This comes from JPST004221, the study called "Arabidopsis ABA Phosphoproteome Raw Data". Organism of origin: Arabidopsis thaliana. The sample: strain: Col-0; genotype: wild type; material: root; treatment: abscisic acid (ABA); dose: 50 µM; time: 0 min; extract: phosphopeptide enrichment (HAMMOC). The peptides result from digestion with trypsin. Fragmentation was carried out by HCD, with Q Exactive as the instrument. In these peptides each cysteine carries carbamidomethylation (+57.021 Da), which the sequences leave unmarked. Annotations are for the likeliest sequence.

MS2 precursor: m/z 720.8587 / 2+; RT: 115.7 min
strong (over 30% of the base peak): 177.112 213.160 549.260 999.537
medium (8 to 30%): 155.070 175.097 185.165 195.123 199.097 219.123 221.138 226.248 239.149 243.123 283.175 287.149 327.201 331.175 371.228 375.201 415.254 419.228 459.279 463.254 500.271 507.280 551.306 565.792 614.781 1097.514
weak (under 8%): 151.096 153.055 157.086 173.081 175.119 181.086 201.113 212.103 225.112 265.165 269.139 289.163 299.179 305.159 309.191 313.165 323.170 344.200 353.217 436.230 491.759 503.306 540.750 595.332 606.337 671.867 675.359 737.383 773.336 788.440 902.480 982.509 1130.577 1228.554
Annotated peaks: 175.12 y1 +R, 289.16 y2 +N, 436.23 y3 +F, 606.34 y5 +GI, 773.34 y6 +S(+79.97), 1097.51 y9 +PNL, 549.26 y9²⁺, 1228.55 y10 +M, 614.78 y10²⁺, 213.16 b2 +VL, 344.20 b3 +M, 675.36 y6-H3PO4, 788.44 y7-H3PO4, 902.48 y8-H3PO4, 999.54 y9-H3PO4, 500.27 y9-H3PO4²⁺, 540.75 y9-NH3²⁺, 1130.58 y10-H3PO4, 565.79 y10-H3PO4²⁺, 185.17 a2, 671.87 parent-H3PO4²⁺, 375.20 IFN internal
Top candidate: VLMPNLS(+79.97)GIFNR (99%)
Chemical formula: C61H102N17O19PS
Precursor error: +2.2 ppm
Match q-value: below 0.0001
Neutral mass: 1439.703 Da
Residues whose order the peaks leave open: V1-L2, P4-L6, G8-I9